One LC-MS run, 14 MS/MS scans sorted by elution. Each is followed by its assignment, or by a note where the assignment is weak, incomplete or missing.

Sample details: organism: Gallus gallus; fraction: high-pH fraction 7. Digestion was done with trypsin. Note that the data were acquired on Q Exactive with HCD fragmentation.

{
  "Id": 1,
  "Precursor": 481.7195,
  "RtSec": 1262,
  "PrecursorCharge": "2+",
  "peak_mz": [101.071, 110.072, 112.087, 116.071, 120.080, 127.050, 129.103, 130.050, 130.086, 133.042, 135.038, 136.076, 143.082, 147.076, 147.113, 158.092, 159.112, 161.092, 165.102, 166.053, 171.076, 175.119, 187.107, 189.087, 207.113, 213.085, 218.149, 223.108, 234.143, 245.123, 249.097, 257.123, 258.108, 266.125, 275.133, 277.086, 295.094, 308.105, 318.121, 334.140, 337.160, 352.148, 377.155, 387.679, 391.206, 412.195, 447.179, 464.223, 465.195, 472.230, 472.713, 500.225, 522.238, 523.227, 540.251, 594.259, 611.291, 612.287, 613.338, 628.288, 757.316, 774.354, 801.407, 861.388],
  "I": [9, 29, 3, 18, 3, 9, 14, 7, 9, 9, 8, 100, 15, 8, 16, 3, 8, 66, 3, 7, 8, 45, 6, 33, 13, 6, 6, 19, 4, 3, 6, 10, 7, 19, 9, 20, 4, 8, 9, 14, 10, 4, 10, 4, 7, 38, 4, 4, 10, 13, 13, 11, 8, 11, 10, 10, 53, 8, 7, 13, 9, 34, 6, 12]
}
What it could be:
1. TSYAQHQQ (prob. 99%)
Chemical formula: C40H59N13O15 | Matched intensity: 60% | Peptide ends: one end was not made by the enzyme
Labelled peaks: 101.071 Imm-Q | 110.072 Imm-H | 130.050 y1-NH3 | 136.076 Imm-Y | 147.076 y1 | 161.092 a2 | 171.076 b2-H2O | 189.087 b2 | 257.123 y2-H2O | 258.108 y2-NH3 | 266.125 internal QH | 275.133 y2 | 334.140 b3-H2O | 337.160 internal AQH | 352.148 b3 | 387.679 y6++ | 412.195 y3 | 472.713 prec-H2O++ | 500.225 internal YAQH | 522.238 y4-H2O | 523.227 y4-NH3 | 540.251 y4 | 594.259 y5-NH3 | 611.291 y5 | 757.316 y6-NH3 | 774.354 y6 | 861.388 y7

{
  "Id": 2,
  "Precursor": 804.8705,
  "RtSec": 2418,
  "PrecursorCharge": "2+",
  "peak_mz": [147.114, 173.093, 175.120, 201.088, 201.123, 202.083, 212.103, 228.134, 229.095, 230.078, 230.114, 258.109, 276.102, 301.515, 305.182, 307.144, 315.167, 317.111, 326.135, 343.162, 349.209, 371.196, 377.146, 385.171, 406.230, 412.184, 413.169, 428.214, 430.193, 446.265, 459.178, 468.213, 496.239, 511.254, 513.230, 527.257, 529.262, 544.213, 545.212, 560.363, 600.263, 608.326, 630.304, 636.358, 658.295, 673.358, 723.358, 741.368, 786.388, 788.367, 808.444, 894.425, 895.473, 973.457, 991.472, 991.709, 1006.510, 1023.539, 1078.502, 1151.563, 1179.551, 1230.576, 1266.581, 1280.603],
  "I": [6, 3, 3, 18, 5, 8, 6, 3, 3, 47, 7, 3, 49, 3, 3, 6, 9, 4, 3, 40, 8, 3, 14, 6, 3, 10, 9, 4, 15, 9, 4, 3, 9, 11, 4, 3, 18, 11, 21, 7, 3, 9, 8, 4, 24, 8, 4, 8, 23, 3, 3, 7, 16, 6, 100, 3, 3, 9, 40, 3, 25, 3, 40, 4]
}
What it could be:
1. NN[Deamidated]LSTSPGNDTTTSAK (prob. 75%)
2. N[Deamidated]NLSTSPGNDTTTSAK (prob. 25%)
Organism: Gallus gallus
Labelled peaks under the best match: 147.114 y1 | 201.123 y2-NH3 | 202.083 a2 | 230.078 b2 | 305.182 y3 | 315.167 a3 | 326.135 b3-NH3 | 343.162 b3 | 406.230 y4 | 412.184 b4-H2O | 413.169 b4-NH3 | 430.193 b4 | 496.239 y10++ | 513.230 b5-H2O | 600.263 b6-H2O | 608.326 y6 | 723.358 y7 | 894.425 y9 | 973.457 y10-H2O | 991.472 y10 | 1078.502 y11 | 1179.551 y12 | 1266.581 y13

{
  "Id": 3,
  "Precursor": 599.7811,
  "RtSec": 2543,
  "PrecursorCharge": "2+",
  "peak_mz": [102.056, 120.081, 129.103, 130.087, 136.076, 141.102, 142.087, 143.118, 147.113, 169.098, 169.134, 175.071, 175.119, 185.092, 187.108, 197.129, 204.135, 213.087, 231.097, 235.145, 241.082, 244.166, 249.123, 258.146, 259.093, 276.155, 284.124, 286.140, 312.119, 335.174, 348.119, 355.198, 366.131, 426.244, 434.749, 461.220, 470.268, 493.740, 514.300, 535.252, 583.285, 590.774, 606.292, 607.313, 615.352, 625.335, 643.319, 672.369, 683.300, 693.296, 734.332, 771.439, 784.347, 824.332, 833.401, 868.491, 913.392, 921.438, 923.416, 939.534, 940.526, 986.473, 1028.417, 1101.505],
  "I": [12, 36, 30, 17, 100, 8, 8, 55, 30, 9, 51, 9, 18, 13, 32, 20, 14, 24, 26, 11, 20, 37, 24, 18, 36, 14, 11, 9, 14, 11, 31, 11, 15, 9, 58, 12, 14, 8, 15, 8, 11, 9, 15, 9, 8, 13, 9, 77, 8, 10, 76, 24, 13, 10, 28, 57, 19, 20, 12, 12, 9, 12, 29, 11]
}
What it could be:
1. PDSQQHMVEK (prob. 90%)
Chemical formula: C49H79N15O18S | Matched intensity: 16% | Organism: Gallus gallus | Peptide ends: one end was not made by the enzyme
Labelled peaks: 102.056 Imm-E | 129.103 y1-H2O | 130.087 y1-NH3 | 147.113 y1 | 185.092 a2 | 213.087 b2 | 258.146 y2-H2O | 276.155 y2 | 493.740 y8++ | 590.774 prec-H2O++ | 643.319 y5 | 693.296 b6 | 824.332 b7 | 986.473 y8 | 1101.505 y9

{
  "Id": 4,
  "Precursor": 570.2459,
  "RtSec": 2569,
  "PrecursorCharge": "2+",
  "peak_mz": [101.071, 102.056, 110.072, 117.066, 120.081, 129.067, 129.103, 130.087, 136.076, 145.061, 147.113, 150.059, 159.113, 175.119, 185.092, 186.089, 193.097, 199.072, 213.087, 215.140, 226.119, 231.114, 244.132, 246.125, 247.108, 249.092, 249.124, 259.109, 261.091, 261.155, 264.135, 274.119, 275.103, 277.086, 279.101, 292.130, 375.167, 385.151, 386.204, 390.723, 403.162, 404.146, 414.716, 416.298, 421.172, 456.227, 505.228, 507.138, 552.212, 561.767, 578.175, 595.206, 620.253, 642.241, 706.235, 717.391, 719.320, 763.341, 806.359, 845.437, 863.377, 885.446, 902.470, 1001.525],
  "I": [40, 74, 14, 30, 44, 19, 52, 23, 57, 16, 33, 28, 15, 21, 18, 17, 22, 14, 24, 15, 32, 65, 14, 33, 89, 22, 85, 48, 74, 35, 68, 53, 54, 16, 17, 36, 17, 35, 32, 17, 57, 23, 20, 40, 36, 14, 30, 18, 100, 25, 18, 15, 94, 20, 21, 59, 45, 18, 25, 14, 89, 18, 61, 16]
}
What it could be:
1. EFGSVDDENK (prob. 99%)
Chemical formula: C47H70N12O21 | Matched intensity: 38%
Labelled peaks: 102.056 a1 | 120.081 Imm-F | 129.103 y1-H2O | 130.087 y1-NH3 | 147.113 y1 | 244.132 y2-NH3 | 249.124 a2 | 259.109 b2-H2O | 261.155 y2 | 274.119 internal FGS-H2O | 292.130 internal FGS | 403.162 b4-H2O | 421.172 b4 | 505.228 y4 | 620.253 y5 | 719.320 y6 | 806.359 y7 | 863.377 y8

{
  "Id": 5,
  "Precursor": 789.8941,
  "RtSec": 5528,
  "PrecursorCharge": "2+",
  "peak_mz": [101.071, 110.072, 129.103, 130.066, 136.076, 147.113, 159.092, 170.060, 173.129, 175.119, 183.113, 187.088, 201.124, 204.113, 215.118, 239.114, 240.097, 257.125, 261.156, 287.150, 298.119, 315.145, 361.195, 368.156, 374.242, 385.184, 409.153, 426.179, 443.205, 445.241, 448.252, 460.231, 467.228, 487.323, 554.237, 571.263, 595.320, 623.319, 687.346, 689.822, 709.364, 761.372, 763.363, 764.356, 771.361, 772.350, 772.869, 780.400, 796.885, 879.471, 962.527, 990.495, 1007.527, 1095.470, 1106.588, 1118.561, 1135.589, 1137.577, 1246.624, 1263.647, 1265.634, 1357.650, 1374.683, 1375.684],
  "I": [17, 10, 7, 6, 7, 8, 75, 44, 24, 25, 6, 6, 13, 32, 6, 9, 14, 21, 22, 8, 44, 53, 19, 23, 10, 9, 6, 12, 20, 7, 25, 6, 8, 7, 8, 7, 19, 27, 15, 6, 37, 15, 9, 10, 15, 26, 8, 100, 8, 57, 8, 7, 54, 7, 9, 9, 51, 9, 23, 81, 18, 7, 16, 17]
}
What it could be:
1. WQQQQVANFSSVR via the M+1 peak (prob. 99%)
Chemical formula: C69H104N22O21 | Matched intensity: 65%
Labelled peaks: 101.071 Imm-Q | 159.092 Imm-W | 175.119 y1 | 257.125 internal QQ | 287.150 a2 | 298.119 b2-NH3 | 315.145 b2 | 385.184 internal QQQ | 426.179 b3-NH3 | 443.205 b3 | 448.252 y4 | 554.237 b4-NH3 | 571.263 b4 | 595.320 y5 | 623.319 y11-H2O++ | 687.346 y12-H2O++ | 709.364 y6 | 780.400 y7 | 879.471 y8 | 990.495 y9-NH3 | 1007.527 y9 | 1118.561 y10-NH3 | 1135.589 y10 | 1246.624 y11-NH3 | 1263.647 y11 | 1374.683 y12-NH3 | 1375.684 y12-NH3 iso1

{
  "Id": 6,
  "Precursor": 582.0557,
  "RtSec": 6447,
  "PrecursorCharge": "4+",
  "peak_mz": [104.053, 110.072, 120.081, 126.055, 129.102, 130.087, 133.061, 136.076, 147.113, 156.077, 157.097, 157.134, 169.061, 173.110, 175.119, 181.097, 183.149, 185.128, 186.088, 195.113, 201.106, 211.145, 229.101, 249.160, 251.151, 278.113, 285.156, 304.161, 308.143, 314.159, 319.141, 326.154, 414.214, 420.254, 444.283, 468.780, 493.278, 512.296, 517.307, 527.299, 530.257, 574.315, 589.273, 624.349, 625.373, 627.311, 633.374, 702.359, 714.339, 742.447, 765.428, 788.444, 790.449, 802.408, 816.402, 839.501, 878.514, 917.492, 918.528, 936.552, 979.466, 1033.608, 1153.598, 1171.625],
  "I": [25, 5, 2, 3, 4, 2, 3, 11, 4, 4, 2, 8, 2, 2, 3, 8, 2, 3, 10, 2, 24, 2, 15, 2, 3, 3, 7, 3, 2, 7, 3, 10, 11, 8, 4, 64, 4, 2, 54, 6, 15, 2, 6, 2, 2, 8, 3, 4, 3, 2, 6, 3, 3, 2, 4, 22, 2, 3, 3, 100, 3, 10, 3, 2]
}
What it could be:
1. LYHLPPPTIGPHSTVSPPEER via the M+1 peak (prob. 90%)
Chemical formula: C106H162N28O31 | Matched intensity: 14% | Organism: Gallus gallus
Labelled peaks: 110.072 Imm-H | 136.076 Imm-Y | 175.119 y1 | 249.160 a2 | 304.161 y2 | 314.159 y5++ | 414.214 b3 | 527.299 b4 | 530.257 y4 | 624.349 b5 | 627.311 y5 | 714.339 y6 | 802.408 y15++

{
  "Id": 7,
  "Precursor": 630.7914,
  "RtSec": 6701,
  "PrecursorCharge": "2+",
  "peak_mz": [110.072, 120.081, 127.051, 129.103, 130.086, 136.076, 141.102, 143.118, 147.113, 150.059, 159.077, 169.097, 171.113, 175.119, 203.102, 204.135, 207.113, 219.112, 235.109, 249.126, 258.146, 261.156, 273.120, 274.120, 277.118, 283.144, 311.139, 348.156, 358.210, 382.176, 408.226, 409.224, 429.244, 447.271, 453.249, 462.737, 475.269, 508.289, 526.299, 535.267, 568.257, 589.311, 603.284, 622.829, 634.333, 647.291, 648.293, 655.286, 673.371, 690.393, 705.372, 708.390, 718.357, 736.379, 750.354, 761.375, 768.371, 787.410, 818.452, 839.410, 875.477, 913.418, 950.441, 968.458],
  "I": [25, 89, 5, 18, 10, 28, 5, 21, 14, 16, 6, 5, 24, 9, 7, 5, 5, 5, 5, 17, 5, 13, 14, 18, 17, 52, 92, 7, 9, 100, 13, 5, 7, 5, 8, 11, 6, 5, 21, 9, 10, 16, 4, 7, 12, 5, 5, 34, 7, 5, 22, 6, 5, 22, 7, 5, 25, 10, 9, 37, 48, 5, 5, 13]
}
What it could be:
1. GSFEALSC[Carbamidomethyl]FGGK via the M+1 peak (prob. 99%)
Chemical formula: C55H82N14O18S | Matched intensity: 30% | Organism: Gallus gallus
Labelled peaks: 120.081 Imm-F | 127.051 b2-H2O | 129.103 y1-H2O | 130.086 y1-NH3 | 147.113 y1 | 204.135 y2 | 261.156 y3 | 274.120 b3-H2O | 348.156 internal FEA | 408.226 y4 | 568.257 y5 | 655.286 y6 | 750.354 y7-H2O | 768.371 y7 | 839.410 y8 | 950.441 y9-H2O | 968.458 y9

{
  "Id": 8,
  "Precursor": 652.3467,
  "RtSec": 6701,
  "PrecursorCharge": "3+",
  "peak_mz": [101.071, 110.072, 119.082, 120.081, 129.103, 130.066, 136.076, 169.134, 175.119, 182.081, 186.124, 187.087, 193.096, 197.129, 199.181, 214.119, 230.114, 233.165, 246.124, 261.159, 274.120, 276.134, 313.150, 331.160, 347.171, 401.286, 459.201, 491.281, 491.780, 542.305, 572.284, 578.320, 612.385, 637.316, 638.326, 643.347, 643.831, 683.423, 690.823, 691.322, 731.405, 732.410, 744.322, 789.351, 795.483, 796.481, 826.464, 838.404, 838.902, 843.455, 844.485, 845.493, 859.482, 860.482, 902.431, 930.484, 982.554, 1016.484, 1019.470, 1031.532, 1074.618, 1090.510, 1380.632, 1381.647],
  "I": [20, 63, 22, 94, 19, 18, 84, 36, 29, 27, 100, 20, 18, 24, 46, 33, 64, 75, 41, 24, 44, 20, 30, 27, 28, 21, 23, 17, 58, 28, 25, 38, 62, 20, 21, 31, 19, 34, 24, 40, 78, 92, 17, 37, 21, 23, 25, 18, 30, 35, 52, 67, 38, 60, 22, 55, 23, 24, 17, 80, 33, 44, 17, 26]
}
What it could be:
1. LLSK[Carbamidomethyl]TPELNLDQFHDK (prob. 25%)
2. [Carbamidomethyl]-LLSKTPELNLDQFHDK (prob. 5%)
Labelled peaks under the best match: 101.071 Imm-Q | 110.072 Imm-H | 120.081 Imm-F | 129.103 y1-H2O | 199.181 a2 | 789.351 y6 | 826.464 b7 | 902.431 y7 | 1016.484 y8

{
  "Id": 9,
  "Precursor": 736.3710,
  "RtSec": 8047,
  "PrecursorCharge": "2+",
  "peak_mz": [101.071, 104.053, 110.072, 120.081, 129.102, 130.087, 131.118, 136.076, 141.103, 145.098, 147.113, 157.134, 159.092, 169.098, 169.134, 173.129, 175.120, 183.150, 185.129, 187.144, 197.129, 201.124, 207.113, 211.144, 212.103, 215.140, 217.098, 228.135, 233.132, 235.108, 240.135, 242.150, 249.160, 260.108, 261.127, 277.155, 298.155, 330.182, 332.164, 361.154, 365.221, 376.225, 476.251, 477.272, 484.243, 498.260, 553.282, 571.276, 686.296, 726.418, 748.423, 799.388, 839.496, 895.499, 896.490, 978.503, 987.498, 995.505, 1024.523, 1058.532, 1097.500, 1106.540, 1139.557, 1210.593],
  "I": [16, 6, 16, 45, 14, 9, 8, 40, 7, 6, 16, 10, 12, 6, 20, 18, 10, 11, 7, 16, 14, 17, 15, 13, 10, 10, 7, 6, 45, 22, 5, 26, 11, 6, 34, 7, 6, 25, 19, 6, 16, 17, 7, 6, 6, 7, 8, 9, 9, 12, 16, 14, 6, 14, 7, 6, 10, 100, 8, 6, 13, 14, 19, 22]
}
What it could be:
1. FSLQPVLDSSYSK via the M+1 peak (prob. 70%)
2. FSLQ[Deamidated]PVLDSSYSK (prob. 20%)
Organism: Gallus gallus
Labelled peaks under the best match: 101.071 Imm-Q | 120.081 Imm-F | 129.102 y1-H2O | 130.087 y1-NH3 | 136.076 Imm-Y | 147.113 y1 | 207.113 a2 | 217.098 b2-H2O | 235.108 b2 | 330.182 b3-H2O | 476.251 b4 | 484.243 y4 | 498.260 y9++ | 553.282 y10-H2O++ | 571.276 y5 | 686.296 y6 | 799.388 y7 | 987.498 b9 | 995.505 y9 | 1106.540 y10-NH3

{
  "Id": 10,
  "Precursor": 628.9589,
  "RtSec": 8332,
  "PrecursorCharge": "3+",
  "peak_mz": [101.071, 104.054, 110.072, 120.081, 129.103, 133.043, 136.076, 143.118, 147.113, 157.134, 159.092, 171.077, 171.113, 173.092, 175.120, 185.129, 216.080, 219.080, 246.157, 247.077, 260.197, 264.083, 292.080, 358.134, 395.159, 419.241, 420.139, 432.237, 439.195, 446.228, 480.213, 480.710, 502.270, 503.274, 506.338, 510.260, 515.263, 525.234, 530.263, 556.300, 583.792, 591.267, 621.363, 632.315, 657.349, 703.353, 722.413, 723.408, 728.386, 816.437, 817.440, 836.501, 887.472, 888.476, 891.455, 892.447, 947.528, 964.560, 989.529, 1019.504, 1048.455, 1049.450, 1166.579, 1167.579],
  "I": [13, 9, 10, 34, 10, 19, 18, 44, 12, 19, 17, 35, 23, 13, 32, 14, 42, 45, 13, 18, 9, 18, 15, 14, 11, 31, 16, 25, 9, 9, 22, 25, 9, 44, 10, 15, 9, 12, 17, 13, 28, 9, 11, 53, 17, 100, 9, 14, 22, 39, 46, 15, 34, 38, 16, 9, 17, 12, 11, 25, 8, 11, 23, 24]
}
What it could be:
1. DMDNQIFGAYATHPFR via the M+2 peak (prob. 99%)
Chemical formula: C84H119N23O25S | Matched intensity: 31%
Labelled peaks: 101.071 Imm-Q | 104.054 Imm-M | 110.072 Imm-H | 120.081 Imm-F | 136.076 Imm-Y | 175.120 y1 | 219.080 a2 | 247.077 b2 | 358.134 internal DNQ | 419.241 y3 | 446.228 y7++ | 510.260 y9++ | 556.300 y4 | 583.792 y10++ | 657.349 y5 | 728.386 y6 | 891.455 y7 | 1019.504 y9 | 1166.579 y10 | 1167.579 y10 iso1

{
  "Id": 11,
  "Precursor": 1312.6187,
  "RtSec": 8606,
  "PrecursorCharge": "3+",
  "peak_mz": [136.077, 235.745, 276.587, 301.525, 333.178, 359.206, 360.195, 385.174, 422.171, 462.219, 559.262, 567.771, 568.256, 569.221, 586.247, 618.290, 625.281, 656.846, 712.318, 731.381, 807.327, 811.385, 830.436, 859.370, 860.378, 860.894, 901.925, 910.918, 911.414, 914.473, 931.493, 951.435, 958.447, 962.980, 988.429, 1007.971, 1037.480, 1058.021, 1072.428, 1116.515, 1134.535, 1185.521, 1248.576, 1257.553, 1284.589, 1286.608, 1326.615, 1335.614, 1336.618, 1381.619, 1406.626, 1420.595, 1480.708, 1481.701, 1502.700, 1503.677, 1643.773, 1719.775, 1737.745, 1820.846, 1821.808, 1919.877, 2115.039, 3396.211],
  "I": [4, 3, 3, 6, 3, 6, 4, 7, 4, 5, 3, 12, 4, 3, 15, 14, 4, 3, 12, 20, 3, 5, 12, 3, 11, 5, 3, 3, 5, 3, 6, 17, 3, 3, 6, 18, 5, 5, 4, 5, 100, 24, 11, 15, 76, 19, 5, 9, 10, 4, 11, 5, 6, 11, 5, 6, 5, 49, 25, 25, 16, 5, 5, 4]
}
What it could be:
1. VGYNQEDEHLVPVYSGNIVTPSEASNPPEVSYEADK via the M+2 peak (prob. 99%)
Chemical formula: C172H257N43O63 | Matched intensity: 71%
Labelled peaks: 136.077 Imm-Y | 333.178 y3 | 360.195 internal PVY | 385.174 internal PSEA | 422.171 internal YSGN | 462.219 y4 | 559.262 y10-NH3++ | 567.771 y10++ | 586.247 internal PSEASN | 618.290 internal PVYSGN | 625.281 y5 | 712.318 y6 | 811.385 y7 | 860.378 y16++ | 910.918 y17++ | 911.414 y17++ iso1 | 951.435 b17++ | 1007.971 b18++ | 1037.480 y9 | 1072.428 b9 | 1116.515 y10-H2O | 1134.535 y10 | 1185.521 b10 | 1248.576 y11 | 1284.589 b11 | 1335.614 y12 | 1336.618 y12 iso1 | 1381.619 b12 | 1406.626 y13 | 1480.708 b13 | 1481.701 b13 iso1 | 1643.773 b14 | 1719.775 y16 | 1820.846 y17 | 1919.877 y18

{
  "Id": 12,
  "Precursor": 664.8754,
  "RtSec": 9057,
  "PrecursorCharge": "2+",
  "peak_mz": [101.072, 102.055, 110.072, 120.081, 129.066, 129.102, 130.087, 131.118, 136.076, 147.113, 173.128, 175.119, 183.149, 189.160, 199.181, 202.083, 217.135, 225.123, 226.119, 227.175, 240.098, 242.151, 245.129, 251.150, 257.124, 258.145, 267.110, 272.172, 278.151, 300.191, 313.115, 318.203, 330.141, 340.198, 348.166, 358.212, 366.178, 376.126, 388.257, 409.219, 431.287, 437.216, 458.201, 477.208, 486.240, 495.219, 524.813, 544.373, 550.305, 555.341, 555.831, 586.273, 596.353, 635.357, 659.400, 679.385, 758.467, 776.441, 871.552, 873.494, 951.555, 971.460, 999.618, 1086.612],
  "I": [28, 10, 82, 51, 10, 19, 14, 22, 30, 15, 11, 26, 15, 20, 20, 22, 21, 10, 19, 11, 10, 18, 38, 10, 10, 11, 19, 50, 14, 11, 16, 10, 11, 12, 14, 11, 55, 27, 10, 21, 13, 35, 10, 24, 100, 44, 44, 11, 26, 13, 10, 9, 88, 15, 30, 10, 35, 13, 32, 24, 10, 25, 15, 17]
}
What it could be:
1. LQDDIELLLQK via the M+1 peak (prob. 30%)
Labelled peaks: 101.072 Imm-Q | 102.055 Imm-E | 129.102 y1-H2O | 130.087 y1-NH3 | 147.113 y1 | 225.123 b2-NH3 | 242.151 b2 | 258.145 y2-NH3 | 388.257 y3 | 1086.612 y9

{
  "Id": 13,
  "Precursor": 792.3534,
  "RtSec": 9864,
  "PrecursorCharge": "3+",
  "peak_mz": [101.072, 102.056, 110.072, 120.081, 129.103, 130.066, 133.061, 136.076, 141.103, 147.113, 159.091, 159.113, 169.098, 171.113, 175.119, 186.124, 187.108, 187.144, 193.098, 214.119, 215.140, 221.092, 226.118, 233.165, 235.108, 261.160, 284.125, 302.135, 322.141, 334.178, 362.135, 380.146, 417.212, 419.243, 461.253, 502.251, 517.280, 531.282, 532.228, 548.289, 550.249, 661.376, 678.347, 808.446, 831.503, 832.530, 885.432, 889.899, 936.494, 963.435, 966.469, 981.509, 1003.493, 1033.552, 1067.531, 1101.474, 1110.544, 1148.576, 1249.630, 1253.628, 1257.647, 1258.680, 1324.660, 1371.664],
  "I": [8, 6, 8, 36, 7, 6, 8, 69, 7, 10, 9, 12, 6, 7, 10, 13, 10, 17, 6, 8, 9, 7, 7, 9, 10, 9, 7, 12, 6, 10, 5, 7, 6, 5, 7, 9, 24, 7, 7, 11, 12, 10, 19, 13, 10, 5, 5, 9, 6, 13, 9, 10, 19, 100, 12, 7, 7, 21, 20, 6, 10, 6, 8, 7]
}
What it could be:
1. VSDFFDQSSFLHNEMEWQK via the M+1 peak (prob. 90%)
Chemical formula: C107H148N26O34S | Matched intensity: 21% | Organism: Gallus gallus
Labelled peaks: 101.072 Imm-Q | 102.056 Imm-E | 110.072 Imm-H | 120.081 Imm-F | 129.103 y1-H2O | 147.113 y1 | 159.091 Imm-W | 159.113 a2 | 169.098 b2-H2O | 187.108 b2 | 284.125 b3-H2O | 302.135 b3 | 461.253 y3 | 889.899 y14++ | 963.435 y15++ | 1101.474 y8

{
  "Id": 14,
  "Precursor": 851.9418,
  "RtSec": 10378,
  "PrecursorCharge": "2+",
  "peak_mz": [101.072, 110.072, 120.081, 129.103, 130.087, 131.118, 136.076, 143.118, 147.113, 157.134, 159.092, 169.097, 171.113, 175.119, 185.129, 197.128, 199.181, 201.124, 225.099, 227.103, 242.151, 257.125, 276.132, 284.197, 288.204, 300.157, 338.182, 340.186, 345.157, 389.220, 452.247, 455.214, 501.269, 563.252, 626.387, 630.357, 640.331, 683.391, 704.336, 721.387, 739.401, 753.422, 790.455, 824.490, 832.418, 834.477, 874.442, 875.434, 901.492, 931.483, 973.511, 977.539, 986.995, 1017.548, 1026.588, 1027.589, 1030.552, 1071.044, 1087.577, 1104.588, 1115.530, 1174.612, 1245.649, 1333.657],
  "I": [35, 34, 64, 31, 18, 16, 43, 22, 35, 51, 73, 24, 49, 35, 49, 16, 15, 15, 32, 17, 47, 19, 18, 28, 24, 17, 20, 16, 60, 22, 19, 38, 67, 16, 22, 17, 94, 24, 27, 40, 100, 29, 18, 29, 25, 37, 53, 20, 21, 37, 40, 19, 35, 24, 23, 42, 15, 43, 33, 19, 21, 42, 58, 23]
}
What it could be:
1. AIVDYYFVELNVEK via the M+1 peak (prob. 40%)
Labelled peaks: 120.081 Imm-F | 129.103 y1-H2O | 130.087 y1-NH3 | 136.076 Imm-Y | 147.113 y1 | 157.134 a2 | 185.129 b2 | 284.197 b3 | 977.539 y8